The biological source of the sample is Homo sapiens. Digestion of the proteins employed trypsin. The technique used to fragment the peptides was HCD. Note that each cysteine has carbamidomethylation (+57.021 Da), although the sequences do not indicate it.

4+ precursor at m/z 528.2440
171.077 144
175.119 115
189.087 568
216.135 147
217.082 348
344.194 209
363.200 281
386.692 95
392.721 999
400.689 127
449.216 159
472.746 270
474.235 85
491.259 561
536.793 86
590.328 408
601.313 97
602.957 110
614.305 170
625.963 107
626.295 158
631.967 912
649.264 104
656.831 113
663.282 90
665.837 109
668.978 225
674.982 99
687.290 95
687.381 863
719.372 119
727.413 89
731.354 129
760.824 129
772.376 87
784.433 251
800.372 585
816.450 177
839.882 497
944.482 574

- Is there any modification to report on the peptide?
  Negative.

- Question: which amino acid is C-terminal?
  Arginine (R).

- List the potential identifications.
  1. SESKGCMEEKPQEVQTSR, 99%

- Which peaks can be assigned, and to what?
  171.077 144 ?
175.119 115 y1
189.087 568 a2
216.135 147 internal SK
217.082 348 b2
344.194 209 ?
363.200 281 y3
386.692 95 ?
392.721 999 ?
400.689 127 ?
449.216 159 ?
472.746 270 y8(2+)
474.235 85 y4-17
491.259 561 y4
536.793 86 y9(2+)
590.328 408 y5
601.313 97 y10(2+)
602.957 110 y15(3+)
614.305 170 ?
625.963 107 ?
626.295 158 ?
631.967 912 y16(3+)
649.264 104 b6
656.831 113 y11-18(2+)
663.282 90 ?
665.837 109 y11(2+)
668.978 225 ?
674.982 99 y17(3+)
687.290 95 ?
687.381 863 ?
719.372 119 y6
727.413 89 ?
731.354 129 y12(2+)
760.824 129 b13(2+)
772.376 87 ?
784.433 251 ?
800.372 585 ?
816.450 177 ?
839.882 497 y14(2+)
944.482 574 y8

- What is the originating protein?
  NAD-dependent protein deacetylase sirtuin-1 (SIRT1, Q96EB6), residues 569 to 586.

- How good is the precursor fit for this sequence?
  Taking 528.2439 as the calculated m/z, the error equals +0.1 ppm.